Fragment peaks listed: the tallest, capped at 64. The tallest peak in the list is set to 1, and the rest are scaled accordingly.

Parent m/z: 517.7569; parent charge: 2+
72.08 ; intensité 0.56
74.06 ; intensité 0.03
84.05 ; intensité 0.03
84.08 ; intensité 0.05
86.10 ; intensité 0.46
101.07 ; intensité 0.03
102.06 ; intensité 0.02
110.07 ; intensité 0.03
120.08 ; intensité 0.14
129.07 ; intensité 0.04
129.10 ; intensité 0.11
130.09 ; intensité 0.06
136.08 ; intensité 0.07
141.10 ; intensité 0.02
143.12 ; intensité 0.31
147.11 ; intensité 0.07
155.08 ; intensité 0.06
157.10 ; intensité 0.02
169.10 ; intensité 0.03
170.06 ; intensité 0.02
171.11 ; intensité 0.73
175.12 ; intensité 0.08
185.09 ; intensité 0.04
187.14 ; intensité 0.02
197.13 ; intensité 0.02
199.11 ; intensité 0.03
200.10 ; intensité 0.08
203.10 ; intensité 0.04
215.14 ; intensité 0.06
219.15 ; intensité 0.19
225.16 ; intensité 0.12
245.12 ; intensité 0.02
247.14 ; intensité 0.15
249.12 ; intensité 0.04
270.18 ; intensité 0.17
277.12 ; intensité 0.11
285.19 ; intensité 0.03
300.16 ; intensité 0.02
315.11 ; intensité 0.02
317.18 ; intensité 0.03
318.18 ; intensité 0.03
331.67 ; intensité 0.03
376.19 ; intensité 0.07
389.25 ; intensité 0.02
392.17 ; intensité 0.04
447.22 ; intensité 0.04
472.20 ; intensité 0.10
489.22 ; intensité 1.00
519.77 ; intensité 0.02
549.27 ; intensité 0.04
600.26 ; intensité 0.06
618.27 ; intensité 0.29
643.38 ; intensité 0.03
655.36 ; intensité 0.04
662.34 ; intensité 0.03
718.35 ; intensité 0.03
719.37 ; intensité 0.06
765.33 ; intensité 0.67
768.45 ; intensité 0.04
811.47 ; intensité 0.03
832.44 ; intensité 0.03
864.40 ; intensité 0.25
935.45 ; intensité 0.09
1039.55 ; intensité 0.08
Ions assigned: 175.12 = y1 +R, 392.17 = y3 +GC(+57.02), 489.22 = y4 +P, 245.12 = y4(2+), 618.27 = y5 +E, 765.33 = y6 +F, 864.40 = y7 +V, 935.45 = y8 +A, 171.11 = b2 +VA, 270.18 = b3 +V, 472.20 = y4-NH3, 600.26 = y5-H2O, 143.12 = a2, 155.08 = internal-PG, 219.15 = internal-VF-CO, 247.14 = internal-VF, 249.12 = internal-FE-CO, 277.12 = internal-FE, 315.11 = internal-PGC(+57.02), 318.18 = internal-AVF, 376.19 = internal-VFE, 447.22 = internal-AVFE, 84.05 = imm. E-H2O, 102.06 = imm. E, 120.08 = imm. F
Putative peptide: VAVFEPGC(+57.02)R (confidence 0.99)
Modifications: carbamidomethylation on C8; Elemental formula: C45H71N13O13S; Monoisotopic mass: 1033.5015 Da; Explained intensity: 64%; Cleavages seen: 7 of 8; Species: Sordaria macrospora; Neutral mass: 1033.499 Da; Peptide ends: one end was not made by the enzyme; Order taken from the database: G7-C8

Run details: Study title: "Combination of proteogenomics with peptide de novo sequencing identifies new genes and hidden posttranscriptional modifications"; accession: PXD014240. Origin (species): Sordaria macrospora. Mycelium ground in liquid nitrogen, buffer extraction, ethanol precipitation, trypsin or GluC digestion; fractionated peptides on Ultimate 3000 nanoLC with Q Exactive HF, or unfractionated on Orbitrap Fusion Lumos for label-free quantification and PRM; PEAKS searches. The peptides result from digestion with trypsin.